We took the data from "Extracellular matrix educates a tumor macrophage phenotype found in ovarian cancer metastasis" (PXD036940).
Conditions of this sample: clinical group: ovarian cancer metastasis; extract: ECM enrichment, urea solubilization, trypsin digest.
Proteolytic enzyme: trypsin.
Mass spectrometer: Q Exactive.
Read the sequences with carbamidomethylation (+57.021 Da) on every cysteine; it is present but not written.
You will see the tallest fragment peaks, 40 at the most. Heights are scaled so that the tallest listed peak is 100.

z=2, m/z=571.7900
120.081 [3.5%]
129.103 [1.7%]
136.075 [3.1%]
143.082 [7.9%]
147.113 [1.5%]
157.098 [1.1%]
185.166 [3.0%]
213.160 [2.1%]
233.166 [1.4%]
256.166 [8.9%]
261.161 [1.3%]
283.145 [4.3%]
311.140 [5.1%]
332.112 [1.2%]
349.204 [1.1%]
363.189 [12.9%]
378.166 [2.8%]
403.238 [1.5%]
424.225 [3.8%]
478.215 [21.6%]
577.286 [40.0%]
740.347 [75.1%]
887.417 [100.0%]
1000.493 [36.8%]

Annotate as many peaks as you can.
887.417 y7
740.347 y6
577.286 y5
1000.493 y8
478.215 y4
363.189 y3
256.166 b2
143.082 b1
311.140 FY internal
283.145 FY-CO internal
424.225 LFY internal
120.081 immonium F
136.075 immonium Y
378.166 YVD internal
129.103 y1-H2O
403.238 b3
147.113 y1
233.166 LF-CO internal
261.161 LF internal
332.112 DSE internal

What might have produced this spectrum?
(+43.01)-VLFYVDSEK
Conf.: 85%

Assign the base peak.
The ion y7 accounts for m/z 887.417: the last 7 residues (FYVDSEK), charge 1+.

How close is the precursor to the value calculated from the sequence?
The theoretical m/z is 571.7900, which gives an error of -0.1 ppm.

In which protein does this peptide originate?
Complement component C7 (C7, P10643), residues 315 to 323.